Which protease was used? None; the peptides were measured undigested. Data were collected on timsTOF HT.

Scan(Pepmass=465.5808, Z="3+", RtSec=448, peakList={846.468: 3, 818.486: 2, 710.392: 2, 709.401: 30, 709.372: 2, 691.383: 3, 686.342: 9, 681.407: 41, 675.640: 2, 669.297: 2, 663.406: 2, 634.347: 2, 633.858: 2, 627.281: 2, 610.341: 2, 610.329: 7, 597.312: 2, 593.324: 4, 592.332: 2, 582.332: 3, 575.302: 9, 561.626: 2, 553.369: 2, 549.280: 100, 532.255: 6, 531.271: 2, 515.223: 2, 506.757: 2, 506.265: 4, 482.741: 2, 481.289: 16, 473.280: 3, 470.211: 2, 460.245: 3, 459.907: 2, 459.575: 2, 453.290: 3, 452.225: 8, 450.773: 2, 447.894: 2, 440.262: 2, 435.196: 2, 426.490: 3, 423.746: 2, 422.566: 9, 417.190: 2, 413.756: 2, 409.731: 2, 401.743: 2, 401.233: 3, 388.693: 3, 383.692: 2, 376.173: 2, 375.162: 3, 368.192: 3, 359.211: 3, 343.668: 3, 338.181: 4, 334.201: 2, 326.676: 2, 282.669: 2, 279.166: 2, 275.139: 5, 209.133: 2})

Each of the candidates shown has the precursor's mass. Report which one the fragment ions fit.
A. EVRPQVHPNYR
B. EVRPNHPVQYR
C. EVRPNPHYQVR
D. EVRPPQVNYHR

Result: A, EVRPQVHPNYR.

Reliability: 0.99
Labelled peaks:
y2	338.18
y3	452.23
y4	549.28
y4²⁺	275.14
y5	686.34
y5²⁺	343.67
y10³⁺	422.57
b5	610.33
b6	709.40
b7	846.47
y3-NH3	435.20
y4-H2O	531.27
y4-NH3	532.26
y5-NH3	669.30
y9-NH3²⁺	575.30
b3-NH3	368.19
b5-H2O	592.33
b6-H2O	691.38
a5	582.33
a6	681.41
precursor-H2O³⁺	459.58
precursor-NH3³⁺	459.91
int(VRPQ)	481.29
precursor-NH3³⁺ M+1	460.25